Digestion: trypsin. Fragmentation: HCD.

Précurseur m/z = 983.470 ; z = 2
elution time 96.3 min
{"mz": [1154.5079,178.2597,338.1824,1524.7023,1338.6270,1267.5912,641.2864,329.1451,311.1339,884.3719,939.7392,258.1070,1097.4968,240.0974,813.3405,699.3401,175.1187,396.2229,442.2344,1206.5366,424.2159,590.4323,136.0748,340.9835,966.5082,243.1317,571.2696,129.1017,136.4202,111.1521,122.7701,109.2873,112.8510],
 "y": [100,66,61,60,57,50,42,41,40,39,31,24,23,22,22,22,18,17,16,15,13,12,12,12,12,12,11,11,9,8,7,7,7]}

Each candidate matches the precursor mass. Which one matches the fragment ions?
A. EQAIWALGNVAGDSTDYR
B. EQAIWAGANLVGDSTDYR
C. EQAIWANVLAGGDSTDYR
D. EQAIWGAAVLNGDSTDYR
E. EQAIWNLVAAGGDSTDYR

EQAIWALGNVAGDSTDYR, choice A. Counting the matched b and y ions gives 14 for A, 11 for B, 11 for C, 9 for D and 9 for E.

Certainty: 0.99
Explained peaks:
- 1154.5079: y11
- 338.1824: y2
- 1524.7023: y14
- 1338.6270: y13
- 1267.5912: y12
- 641.2864: y5
- 329.1451: b3
- 311.1339: b3-H2O
- 884.3719: y8
- 258.1070: b2
- 1097.4968: y10
- 240.0974: b2-H2O
- 813.3405: y7
- 699.3401: b6
- 175.1187: y1
- 442.2344: b4
- 424.2159: b4-H2O
- 136.0748: imm(Y)